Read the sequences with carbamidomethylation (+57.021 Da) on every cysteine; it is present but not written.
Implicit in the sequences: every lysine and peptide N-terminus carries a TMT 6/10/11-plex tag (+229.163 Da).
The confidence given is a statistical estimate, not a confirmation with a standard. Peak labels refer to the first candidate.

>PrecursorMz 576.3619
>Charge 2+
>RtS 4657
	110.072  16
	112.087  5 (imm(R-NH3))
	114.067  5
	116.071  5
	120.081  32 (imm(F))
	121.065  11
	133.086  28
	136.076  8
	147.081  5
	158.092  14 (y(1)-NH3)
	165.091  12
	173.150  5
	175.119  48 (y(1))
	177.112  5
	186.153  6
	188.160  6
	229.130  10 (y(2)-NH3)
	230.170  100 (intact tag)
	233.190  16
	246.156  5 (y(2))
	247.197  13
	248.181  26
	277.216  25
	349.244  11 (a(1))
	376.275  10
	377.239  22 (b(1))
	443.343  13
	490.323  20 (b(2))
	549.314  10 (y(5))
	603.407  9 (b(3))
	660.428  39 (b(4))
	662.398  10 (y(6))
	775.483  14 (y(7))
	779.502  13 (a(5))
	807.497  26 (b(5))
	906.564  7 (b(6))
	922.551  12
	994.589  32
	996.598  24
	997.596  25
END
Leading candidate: FLIGFVAR
ID confidence: 0.99
Alternatives: none in contention
Modifications: only the fixed ones; Formula: C54[13C]4H91N12[15N]O11; Mass error: +2.3 ppm; Explained intensity: 56%; Bond coverage: 7 of 7; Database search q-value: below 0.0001; Residues the ladder does not order: none

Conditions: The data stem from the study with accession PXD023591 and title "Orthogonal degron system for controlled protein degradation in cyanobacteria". The biological material was derived from Synechococcus elongatus PCC 7942 = FACHB-805. Sample details: strain: PCC 7942; method: TMT labelling, nanoLC-MS/MS Q Exactive HF-X, HCD DDA; mixed conditions: uninduced, 2 h induced, 4 h induced degron system (3 replicates each). Proteolytic enzyme: trypsin.